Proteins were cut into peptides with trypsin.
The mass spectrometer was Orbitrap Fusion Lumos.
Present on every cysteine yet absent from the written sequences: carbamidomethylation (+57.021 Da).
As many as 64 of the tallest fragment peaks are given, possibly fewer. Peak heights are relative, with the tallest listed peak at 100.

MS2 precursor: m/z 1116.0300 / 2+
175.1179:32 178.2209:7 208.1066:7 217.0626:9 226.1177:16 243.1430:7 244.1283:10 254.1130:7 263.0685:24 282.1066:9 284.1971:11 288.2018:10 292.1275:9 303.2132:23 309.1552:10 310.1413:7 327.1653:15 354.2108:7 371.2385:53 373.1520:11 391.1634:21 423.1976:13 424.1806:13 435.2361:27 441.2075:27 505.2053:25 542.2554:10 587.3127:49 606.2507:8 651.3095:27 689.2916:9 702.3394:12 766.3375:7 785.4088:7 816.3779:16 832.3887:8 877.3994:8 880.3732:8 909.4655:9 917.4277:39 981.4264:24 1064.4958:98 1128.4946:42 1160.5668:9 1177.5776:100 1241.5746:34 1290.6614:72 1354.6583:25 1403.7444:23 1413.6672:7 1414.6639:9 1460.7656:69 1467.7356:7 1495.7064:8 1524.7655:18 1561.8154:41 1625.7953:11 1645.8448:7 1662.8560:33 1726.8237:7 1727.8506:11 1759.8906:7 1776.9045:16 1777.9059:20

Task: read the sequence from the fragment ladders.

Neutral mass 2230.045 Da (precursor m/z 1116.0300, 2+).

Series: y; read from: C-terminus; start: water plus a proton (19.018):
y1 175.1179: +156.1001 = R
y2 288.2018: +113.0839 = L/I
y3 435.2361: +147.0343 = M(+15.99)
y5 651.3095: +216.0734 = a gap, perhaps D + T, or E + S
y6 766.3375: +115.0280 = D
y7 880.3732: +114.0357 = N
y8 981.4264: +101.0532 = T
y9 1128.4946: +147.0682 = F
y10 1241.5746: +113.0800 = L/I
y11 1354.6583: +113.0837 = L/I
y12 1467.7356: +113.0773 = L/I
y13 1524.7655: +57.0299 = G
From: last y ion; to: whole peptide (MH+); difference: 706.29 = a gap (residues unknown)

The b-ion series, read from the N-terminus, with a start of 1.007 (one proton):
b2 263.0685: +262.0612 = a gap, perhaps D + M(+15.99), or M + M
b3 391.1634: +128.0949 = K
b4 505.2053: +114.0419 = N
b5 606.2507: +101.0454 = T
b? 877.3994: +271.1487 = a gap (residues unknown)

From b 606.2507, y 1524.7655 and the neutral mass: 101.04 = T

Putting the steps together: <gap 262.0612>KNTTGLLLFTND<gap 216.0734>M(+15.99)LR. This is not a full sequence. I and L are not distinguished.

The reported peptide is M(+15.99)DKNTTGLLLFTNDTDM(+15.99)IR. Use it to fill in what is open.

The gap of 262.0612 is M(+15.99)D, calculated 262.062.
The gap of 216.0734 is TD, calculated 216.075.
The peptide's calculated mass is 2230.061 Da.

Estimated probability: 99%
Ions assigned:
ion	m/z
y1	175.12
b2	263.07
internal GLL	284.20
y2	288.20
b3-CH4SO	327.17
y3-CH4SO	371.24
b3-H2O	373.15
b3	391.16
y3	435.24
b4-CH4SO	441.21
b4	505.21
b5-CH4SO	542.26
y5-CH4SO	587.31
b5	606.25
y5	651.31
b6-H2O	689.29
y6-CH4SO	702.34
y6	766.34
y7-CH4SO	816.38
b8	877.40
y7	880.37
y8-CH4SO	917.43
y8	981.43
y9-CH4SO	1064.50
y9	1128.49
y10-CH4SO	1177.58
y10	1241.57
y11-CH4SO	1290.66
y11	1354.66
y12-CH4SO	1403.74
y13-CH4SO	1460.77
y12	1467.74
y13	1524.77
y14-CH4SO	1561.82
y15-CH4SO	1662.86
y16-CH4SO	1776.90
y16-CH4SO M+1	1777.91